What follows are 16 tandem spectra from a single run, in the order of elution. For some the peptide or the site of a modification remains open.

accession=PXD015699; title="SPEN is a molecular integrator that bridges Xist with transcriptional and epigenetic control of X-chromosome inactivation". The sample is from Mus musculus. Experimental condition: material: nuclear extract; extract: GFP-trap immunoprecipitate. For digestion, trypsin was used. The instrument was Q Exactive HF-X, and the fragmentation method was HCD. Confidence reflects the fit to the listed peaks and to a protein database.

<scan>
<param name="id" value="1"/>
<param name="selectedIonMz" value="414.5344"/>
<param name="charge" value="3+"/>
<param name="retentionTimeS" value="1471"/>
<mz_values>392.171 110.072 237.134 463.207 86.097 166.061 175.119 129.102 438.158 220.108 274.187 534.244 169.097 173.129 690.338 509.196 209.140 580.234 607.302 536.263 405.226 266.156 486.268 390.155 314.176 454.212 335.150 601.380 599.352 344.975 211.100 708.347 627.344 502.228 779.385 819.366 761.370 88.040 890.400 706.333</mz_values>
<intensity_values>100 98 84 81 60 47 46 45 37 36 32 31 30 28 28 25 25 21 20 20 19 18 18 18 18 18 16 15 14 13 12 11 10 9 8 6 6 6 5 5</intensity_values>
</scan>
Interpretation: VHPAMATAAGGCR
Reliability: near certain
Other possibilities: none close
PTMs: none | Precursor mass error: +0.7 ppm | Explained intensity: 56% | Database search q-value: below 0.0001
Labelled peaks:
Imm-H 110.07
internal-PA 169.10
y_1+ 175.12
a_2+ 209.14
b_2+ 237.13
y_3+ 335.15
y_4+ 392.17
b_4+ 405.23
y_5+ 463.21
y_6+ 534.24
b_5+ 536.26
b_6+ 607.30
b_7-H2O+ 690.34
y_8+ 706.33
b_7+ 708.35
b_8-H2O+ 761.37
b_8+ 779.39
y_9-H2O+ 819.37
y_10-H2O+ 890.40

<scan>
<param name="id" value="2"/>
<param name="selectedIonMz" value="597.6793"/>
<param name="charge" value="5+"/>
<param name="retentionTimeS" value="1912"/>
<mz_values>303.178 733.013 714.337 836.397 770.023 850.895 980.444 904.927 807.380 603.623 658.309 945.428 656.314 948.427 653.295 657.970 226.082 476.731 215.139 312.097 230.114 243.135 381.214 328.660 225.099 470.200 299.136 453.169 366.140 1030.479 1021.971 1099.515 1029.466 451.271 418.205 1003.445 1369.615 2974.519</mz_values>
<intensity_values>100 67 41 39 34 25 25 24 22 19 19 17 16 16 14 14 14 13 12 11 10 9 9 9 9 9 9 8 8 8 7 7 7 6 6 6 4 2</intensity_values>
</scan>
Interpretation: QNTGSATQGPAYHGVNRTDEMLHTDQR
Reliability: very likely
Other possibilities: none close
PTMs: none | Precursor mass error: +0.3 ppm | Explained intensity: 54% | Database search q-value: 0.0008
Labelled peaks:
b_2-H2O+ 225.10
b_2-NH3+ 226.08
internal-TQ 230.11
y_2+ 303.18
y_5++ 328.66
y_3+ 418.21
b_5-H2O+ 470.20
y_15+++ 603.62
y_5+ 656.31
y_16+++ 657.97
y_16+++ iso1 658.31
y_19+++ 733.01
y_14++ 836.40
y_15++ 904.93
y_17++ 1021.97

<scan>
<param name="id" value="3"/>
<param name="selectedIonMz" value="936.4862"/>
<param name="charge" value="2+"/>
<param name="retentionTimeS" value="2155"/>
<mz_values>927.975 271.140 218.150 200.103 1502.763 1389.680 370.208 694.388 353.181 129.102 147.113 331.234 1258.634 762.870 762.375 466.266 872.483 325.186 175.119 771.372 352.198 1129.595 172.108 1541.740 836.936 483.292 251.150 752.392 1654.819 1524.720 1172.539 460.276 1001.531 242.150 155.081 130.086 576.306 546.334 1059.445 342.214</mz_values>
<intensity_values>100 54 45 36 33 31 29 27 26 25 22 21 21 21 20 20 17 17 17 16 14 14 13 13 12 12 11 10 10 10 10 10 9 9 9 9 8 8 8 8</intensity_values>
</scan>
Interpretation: QAAVLMEQERQQEIAK
Reliability: near certain
Other possibilities: none close
PTMs: none | Precursor mass error: +0.4 ppm | Explained intensity: 77% | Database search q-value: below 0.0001
Labelled peaks:
y_1-H2O+ 129.10
y_1-NH3+ 130.09
y_1+ 147.11
a_2+ 172.11
b_2+ 200.10
y_2+ 218.15
internal-AAV 242.15
b_3+ 271.14
y_3+ 331.23
a_4+ 342.21
b_4-H2O+ 352.20
b_4-NH3+ 353.18
b_4+ 370.21
y_4+ 460.28
b_5-NH3+ 466.27
b_5+ 483.29
b_13++ 771.37
y_14++ 836.94
prec-NH3++ 927.98
y_8+ 1001.53
y_9+ 1129.60
y_10+ 1258.63
y_11+ 1389.68
y_12+ 1502.76
b_13-NH3+ 1524.72
b_13+ 1541.74
b_14+ 1654.82

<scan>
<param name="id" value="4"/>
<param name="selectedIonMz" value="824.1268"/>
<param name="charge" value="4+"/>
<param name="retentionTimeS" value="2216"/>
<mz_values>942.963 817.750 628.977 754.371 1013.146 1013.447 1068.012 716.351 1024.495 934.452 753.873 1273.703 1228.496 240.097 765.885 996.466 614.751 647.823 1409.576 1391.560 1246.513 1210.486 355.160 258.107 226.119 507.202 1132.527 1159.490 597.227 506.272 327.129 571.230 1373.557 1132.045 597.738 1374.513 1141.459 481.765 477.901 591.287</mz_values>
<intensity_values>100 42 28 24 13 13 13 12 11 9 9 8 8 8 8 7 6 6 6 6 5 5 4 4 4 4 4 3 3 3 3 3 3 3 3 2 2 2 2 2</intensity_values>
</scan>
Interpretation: EQSSYHGNQQSYPQEVHSSSRIEEFSPR
Reliability: very likely
Other possibilities: none close
PTMs: none | Precursor mass error: +0.3 ppm | Explained intensity: 64% | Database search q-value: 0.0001
Labelled peaks:
internal-PQ 226.12
b_2-H2O+ 240.10
b_2+ 258.11
b_3-H2O+ 327.13
internal-PQE 355.16
y_12+++ 477.90
y_4+ 506.27
b_9-H2O++ 507.20
internal-PQEVH 591.29
b_11-H2O++ 614.75
y_16+++ 628.98
y_11++ 647.82
y_12++ 716.35
y_13++ 765.89
y_16-NH3++ 934.45
y_16++ 942.96
y_17++ 1024.50
y_18++ 1068.01
y_19++ 1132.05
b_10-H2O+ 1141.46
b_11-H2O+ 1228.50
b_11+ 1246.51
b_12-H2O+ 1391.56
b_12+ 1409.58

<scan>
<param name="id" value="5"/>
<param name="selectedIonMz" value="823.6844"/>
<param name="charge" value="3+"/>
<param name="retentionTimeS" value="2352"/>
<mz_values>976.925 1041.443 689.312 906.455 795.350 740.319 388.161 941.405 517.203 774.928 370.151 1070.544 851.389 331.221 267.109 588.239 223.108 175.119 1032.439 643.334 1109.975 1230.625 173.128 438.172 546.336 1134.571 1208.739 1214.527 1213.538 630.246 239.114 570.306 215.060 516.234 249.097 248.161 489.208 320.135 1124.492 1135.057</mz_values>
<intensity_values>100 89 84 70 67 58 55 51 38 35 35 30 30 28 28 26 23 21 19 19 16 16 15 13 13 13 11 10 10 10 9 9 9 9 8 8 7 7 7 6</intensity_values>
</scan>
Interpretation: SYHEAYEPDYGGGYSPSYDRR
Reliability: very likely
Other possibilities: none close
PTMs: none | Precursor mass error: +0.3 ppm | Explained intensity: 69% | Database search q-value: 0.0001
Labelled peaks:
y_1+ 175.12
a_2+ 223.11
internal-HE-CO 239.11
internal-HE-H2O 249.10
internal-HE 267.11
y_2+ 331.22
b_3-H2O+ 370.15
b_3+ 388.16
b_8++ 489.21
b_4+ 517.20
b_5+ 588.24
y_12++ 689.31
y_19+++ 740.32
y_14++ 795.35
y_16++ 941.41
y_17++ 976.93
y_18-H2O++ 1032.44
y_18++ 1041.44
y_19++ 1109.98

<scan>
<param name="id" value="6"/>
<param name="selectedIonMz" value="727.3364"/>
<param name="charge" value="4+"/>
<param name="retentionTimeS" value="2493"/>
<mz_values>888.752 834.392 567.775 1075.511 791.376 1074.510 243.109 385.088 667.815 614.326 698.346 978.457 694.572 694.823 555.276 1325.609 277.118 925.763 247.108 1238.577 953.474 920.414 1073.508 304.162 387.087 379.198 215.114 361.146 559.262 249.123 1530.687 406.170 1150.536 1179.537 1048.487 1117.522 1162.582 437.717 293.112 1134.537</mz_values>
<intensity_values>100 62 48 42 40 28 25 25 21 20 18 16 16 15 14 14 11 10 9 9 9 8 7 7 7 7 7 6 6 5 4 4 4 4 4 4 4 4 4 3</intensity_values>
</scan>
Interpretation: GGQYENFRVQYTEAEPYHNYRER
Reliability: very likely
Other possibilities: none close
PTMs: none | Precursor mass error: -0.1 ppm | Explained intensity: 51% | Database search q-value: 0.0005
Labelled peaks:
a_3+ 215.11
b_3+ 243.11
internal-YE 293.11
y_2+ 304.16
b_4+ 406.17
y_6++ 437.72
y_8-NH3++ 559.26
y_8++ 567.78
y_10++ 667.82
y_18+++ 791.38
y_19+++ 834.39
y_20+++ 888.75
y_8-NH3+ 1117.52
y_8+ 1134.54

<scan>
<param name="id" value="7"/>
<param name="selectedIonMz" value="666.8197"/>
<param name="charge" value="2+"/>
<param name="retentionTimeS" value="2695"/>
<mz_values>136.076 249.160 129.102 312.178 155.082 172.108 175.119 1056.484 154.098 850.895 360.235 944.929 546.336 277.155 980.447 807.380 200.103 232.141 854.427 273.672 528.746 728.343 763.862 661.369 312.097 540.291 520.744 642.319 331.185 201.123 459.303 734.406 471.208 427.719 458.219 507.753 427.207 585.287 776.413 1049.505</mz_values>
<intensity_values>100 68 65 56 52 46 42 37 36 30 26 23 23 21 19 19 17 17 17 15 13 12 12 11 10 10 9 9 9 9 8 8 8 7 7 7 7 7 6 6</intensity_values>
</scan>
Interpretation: YLSDWQLDHR
Reliability: near certain
Other possibilities: none close
PTMs: none | Precursor mass error: -0.8 ppm | Explained intensity: 44% | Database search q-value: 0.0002
Labelled peaks:
Imm-Y 136.08
y_1+ 175.12
internal-LS 201.12
a_2+ 249.16
b_2+ 277.16
y_2+ 312.18
y_3+ 427.21
y_6++ 427.72
y_8++ 528.75
y_4+ 540.29
y_9++ 585.29
y_6+ 854.43
y_8+ 1056.48

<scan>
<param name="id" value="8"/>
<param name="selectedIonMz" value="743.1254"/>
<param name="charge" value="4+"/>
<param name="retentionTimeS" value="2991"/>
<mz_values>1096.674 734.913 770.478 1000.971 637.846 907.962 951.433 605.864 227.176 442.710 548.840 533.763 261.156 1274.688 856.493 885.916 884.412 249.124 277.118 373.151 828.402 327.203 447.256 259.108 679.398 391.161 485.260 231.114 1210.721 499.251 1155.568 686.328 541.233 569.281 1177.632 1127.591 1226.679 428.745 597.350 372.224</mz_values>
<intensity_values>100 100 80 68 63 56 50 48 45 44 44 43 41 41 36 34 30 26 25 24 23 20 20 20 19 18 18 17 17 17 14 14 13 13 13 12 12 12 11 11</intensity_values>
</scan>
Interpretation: VHGHGGAGGPGLSAPEGWAPPHSPPSVLSTR
Reliability: toss-up
Other possibilities: none close
Labelled peaks:
internal-EGW 373.15
y_8++ 428.75
b_11++ 442.71
b_12++ 499.25
b_13-H2O++ 533.76
b_14-H2O++ 569.28
y_12++ 637.85
y_8+ 856.49
b_11+ 884.41
y_17++ 907.96
b_14+ 1155.57
y_11+ 1177.63
y_12+ 1274.69
Likely also present: EFNPTKPLLSVNK (2+), giving y_2+ 261.16, b_2+ 277.12, b_3+ 391.16, y_4+ 447.26, y_7+ 770.48, y_10+ 1096.67, y_11+ 1210.72, b_11+ 1226.68

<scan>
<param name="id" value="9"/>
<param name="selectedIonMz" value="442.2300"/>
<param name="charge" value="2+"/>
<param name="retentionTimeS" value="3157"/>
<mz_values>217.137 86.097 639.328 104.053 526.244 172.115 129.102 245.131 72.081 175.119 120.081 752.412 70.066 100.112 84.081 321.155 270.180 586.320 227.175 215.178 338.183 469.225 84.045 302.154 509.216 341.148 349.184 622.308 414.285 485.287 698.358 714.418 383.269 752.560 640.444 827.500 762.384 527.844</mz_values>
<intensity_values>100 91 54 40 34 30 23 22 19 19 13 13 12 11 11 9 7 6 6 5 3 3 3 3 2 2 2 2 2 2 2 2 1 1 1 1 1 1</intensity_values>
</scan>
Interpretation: MLLGMYR
Reliability: near certain
Other possibilities: none close
PTMs: none | Precursor mass error: -0.1 ppm | Explained intensity: 71% | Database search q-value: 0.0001
Labelled peaks:
Imm-L/I 86.10
Imm-M 104.05
y_1+ 175.12
a_2+ 217.14
internal-LL 227.18
b_2+ 245.13
internal-LGM 302.15
y_2-NH3+ 321.16
y_2+ 338.18
y_3+ 469.23
y_4-NH3+ 509.22
y_4+ 526.24
y_5+ 639.33
y_6+ 752.41

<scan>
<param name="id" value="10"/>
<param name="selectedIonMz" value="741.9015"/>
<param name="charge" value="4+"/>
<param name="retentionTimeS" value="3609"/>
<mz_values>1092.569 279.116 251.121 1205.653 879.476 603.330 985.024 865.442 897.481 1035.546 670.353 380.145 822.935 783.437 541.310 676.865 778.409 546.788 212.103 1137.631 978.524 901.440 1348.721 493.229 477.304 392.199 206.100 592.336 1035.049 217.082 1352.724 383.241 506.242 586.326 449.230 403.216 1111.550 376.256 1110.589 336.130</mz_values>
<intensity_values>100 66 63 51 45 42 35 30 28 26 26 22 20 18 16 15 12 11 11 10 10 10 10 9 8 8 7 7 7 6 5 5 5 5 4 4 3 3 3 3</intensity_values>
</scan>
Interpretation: TDYLKPEAGETGRIILPNVNLESAHVK
Reliability: very likely
Other possibilities: none close
PTMs: none | Precursor mass error: +1.8 ppm | Explained intensity: 32% | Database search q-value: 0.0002
Labelled peaks:
internal-PN 212.10
b_2+ 217.08
b_3+ 380.15
y_3+ 383.24
y_11+++ 403.22
b_4+ 493.23
y_5+ 541.31
y_6+ 670.35
y_7+ 783.44
b_15++ 822.94
b_16++ 879.48
y_8+ 897.48
b_18++ 985.02
y_10+ 1110.59
Likely also present: MFIGGLSWDTTKK (2+), giving b_2+ 279.12, y_3+ 376.26, b_3+ 392.20, y_4+ 477.30, b_5+ 506.24, y_6+ 778.41, y_7+ 865.44, y_8+ 978.52, y_9+ 1035.55, y_10+ 1092.57, y_11+ 1205.65, y_12+ 1352.72

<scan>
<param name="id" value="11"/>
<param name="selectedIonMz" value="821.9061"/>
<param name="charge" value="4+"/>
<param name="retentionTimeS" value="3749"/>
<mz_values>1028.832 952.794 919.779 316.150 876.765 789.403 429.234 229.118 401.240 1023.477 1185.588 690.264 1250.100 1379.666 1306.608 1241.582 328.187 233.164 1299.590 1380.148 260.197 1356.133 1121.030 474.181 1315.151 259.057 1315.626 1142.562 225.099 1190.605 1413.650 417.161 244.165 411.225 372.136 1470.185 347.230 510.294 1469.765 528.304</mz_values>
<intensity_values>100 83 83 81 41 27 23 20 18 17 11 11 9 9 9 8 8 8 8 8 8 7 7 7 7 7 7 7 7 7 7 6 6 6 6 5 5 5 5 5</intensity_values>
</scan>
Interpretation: TVDIVEEESGAPGEEQRRWEEAQLGAASLK
Reliability: very likely
Other possibilities: none close
PTMs: none | Precursor mass error: -0.1 ppm | Explained intensity: 74% | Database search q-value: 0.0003
Labelled peaks:
internal-DI 229.12
y_2+ 260.20
b_3+ 316.15
internal-VDI 328.19
y_3+ 347.23
y_4-NH3+ 401.24
b_4-H2O+ 411.23
b_4+ 429.23
b_5-H2O+ 510.29
b_5+ 528.30
y_24+++ 876.77
y_25+++ 919.78
y_26+++ 952.79
y_28+++ 1028.83
y_22++ 1185.59
y_23-NH3++ 1241.58
y_23++ 1250.10
b_14+ 1413.65

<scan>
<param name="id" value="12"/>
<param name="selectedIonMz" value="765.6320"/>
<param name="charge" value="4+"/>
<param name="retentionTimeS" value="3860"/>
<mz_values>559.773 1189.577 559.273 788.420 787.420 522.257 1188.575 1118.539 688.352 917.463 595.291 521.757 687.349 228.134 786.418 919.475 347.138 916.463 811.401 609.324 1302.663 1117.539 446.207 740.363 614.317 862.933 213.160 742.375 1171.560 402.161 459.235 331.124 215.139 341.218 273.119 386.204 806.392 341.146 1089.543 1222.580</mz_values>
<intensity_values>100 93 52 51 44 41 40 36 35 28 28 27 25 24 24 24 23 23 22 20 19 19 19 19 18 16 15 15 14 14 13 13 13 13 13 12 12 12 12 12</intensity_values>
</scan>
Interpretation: TLASQDDKPLNYGHALLPGEGAAMAEYVK
Reliability: very likely
Other possibilities: none close
PTMs: none | Precursor mass error: -2.6 ppm | Explained intensity: 14% | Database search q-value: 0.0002
Labelled peaks:
b_2+ 215.14
y_5+ 609.32
y_6+ 740.36
b_15++ 806.39
y_7+ 811.40
b_16++ 862.93
b_17++ 919.48
b_21++ 1089.54
y_12+ 1222.58

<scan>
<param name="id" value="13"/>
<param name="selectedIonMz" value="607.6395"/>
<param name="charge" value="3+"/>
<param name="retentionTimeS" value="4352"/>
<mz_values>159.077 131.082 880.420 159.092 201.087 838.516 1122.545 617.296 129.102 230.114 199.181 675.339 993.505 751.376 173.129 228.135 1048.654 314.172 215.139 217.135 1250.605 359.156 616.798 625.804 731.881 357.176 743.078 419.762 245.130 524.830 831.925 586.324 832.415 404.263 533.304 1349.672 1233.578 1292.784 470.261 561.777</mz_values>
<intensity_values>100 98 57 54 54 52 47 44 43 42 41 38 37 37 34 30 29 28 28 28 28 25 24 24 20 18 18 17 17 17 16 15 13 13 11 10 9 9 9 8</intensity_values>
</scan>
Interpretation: SAAEIVQEIESMEKTR
Reliability: near certain
Other possibilities: none close
PTMs: none | Precursor mass error: -1.0 ppm | Explained intensity: 67% | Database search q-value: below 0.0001
Labelled peaks:
a_2+ 131.08
b_2+ 159.08
internal-AE 201.09
internal-VQ 228.14
b_3+ 230.11
internal-AEI 314.17
internal-VQE 357.18
b_4+ 359.16
y_3+ 404.26
internal-EIVQ 470.26
y_4+ 533.30
y_9++ 561.78
y_10-H2O++ 616.80
y_10-NH3++ 617.30
y_10++ 625.80
y_11++ 675.34
y_12++ 731.88
y_6+ 751.38
y_14++ 831.93
y_7+ 880.42
y_8+ 993.51
y_9+ 1122.55
y_10-NH3+ 1233.58
y_10+ 1250.61
y_11+ 1349.67

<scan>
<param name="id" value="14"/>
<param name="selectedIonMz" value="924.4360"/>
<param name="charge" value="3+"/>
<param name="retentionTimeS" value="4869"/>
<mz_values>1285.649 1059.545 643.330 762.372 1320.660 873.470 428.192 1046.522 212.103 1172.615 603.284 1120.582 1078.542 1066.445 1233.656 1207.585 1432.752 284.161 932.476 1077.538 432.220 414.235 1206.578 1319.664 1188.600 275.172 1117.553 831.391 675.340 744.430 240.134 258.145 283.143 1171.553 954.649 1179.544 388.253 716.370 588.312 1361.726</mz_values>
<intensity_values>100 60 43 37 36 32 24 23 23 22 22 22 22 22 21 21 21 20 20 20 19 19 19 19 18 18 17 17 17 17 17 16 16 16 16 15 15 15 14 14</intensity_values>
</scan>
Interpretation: EQESGFSYPNFSIPAANGLSSGVGGGGGK
Reliability: very likely
Other possibilities: none close
PTMs: none | Precursor mass error: +1.0 ppm | Explained intensity: 38% | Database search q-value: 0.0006
Labelled peaks:
internal-PAA 240.13
internal-GLS 258.15
y_6+ 432.22
y_8+ 588.31
y_16++ 643.33
y_9+ 675.34
y_10+ 762.37
y_12+ 932.48
y_13+ 1046.52
y_14+ 1117.55
y_15-NH3+ 1171.55
y_15+ 1188.60
y_16+ 1285.65

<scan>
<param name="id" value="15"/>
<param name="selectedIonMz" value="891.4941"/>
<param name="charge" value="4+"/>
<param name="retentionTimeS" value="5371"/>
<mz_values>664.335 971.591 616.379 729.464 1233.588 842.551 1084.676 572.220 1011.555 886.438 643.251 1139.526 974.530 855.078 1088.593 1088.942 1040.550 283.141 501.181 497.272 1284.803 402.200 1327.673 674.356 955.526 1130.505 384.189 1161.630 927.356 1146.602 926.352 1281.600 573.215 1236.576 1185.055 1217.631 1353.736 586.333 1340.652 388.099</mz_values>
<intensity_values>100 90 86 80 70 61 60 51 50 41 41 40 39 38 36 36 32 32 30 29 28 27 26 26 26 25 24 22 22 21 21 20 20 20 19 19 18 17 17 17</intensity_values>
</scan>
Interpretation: ATQTLQTLGEAQSKGEHQKELSILELLNTLLR
Reliability: very likely
Other possibilities: none close
PTMs: none | Precursor mass error: +3.0 ppm | Explained intensity: 36% | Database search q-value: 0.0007
Labelled peaks:
b_3-H2O+ 283.14
b_4-H2O+ 384.19
b_4+ 402.20
b_5-H2O+ 497.27
y_5+ 616.38
y_6+ 729.46
y_7+ 842.55
y_8+ 971.59
y_9+ 1084.68
y_11+ 1284.80
y_24++ 1353.74

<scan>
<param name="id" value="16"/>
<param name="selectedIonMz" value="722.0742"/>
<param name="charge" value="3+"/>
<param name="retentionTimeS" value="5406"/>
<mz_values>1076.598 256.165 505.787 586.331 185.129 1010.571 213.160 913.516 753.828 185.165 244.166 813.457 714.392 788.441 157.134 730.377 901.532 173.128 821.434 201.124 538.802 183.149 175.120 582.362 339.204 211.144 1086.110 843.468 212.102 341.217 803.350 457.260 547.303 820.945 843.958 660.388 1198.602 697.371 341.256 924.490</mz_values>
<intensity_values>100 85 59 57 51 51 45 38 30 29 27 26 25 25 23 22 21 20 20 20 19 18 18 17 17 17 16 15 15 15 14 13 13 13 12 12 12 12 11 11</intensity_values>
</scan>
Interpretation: VLLPTPPSTTFPPSFPLQPK
Reliability: very likely
Other possibilities: none close
PTMs: none | Precursor mass error: +1.3 ppm | Explained intensity: 29% | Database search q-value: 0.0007
Labelled peaks:
a_2+ 185.17
b_2+ 213.16
y_2+ 244.17
internal-PLQ 339.20
y_8++ 457.26
y_9++ 505.79
y_5+ 582.36
y_15++ 820.95
y_8+ 913.52
y_9+ 1010.57